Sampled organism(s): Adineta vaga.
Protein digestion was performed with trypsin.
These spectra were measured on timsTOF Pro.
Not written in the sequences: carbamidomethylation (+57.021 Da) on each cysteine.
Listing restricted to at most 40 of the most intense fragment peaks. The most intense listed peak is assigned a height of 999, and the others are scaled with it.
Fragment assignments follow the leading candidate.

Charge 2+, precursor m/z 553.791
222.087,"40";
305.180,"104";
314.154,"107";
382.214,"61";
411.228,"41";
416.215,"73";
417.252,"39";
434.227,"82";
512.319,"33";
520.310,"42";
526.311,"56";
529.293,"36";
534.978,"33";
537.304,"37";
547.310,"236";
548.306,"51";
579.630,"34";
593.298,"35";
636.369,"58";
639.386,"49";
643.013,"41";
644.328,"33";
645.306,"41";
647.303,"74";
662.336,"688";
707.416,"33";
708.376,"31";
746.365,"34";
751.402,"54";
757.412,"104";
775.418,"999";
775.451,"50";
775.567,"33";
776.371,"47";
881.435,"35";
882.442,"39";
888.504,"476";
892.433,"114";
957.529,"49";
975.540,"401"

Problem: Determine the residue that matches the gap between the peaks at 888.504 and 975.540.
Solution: Spacing 87.036 -> serine (S), residue mass 87.032.

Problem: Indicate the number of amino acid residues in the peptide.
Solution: It contains 10 residues.

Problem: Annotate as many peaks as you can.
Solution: y3 at 305.180; y4 at 434.227; y5 at 547.310; y6 at 662.336; y7 at 775.418; y8 at 888.504; y9 at 975.540; y4-H2O at 416.215; y5-H2O at 529.293; y6-H2O at 644.328; y6-NH3 at 645.306; y7-H2O at 757.412; y9-H2O at 957.529; b3-H2O at 314.154

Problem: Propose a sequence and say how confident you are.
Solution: MSILDIEGTK [99%]

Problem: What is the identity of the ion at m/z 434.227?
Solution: m/z: 434.227 | Ion: y4 | Description: the last 4 residues (EGTK), charge 1+

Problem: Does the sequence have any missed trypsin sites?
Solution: No, none.

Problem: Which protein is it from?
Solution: Uncharacterized protein (OKA104_LOCUS10668, A0A818SLE4, Adineta steineri), residues 65 to 74 (other genes whose proteins hold it: 2).

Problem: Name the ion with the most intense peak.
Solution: The peak at m/z 775.418 comes from y7, that is, the last 7 residues (LDIEGTK), charge 1+.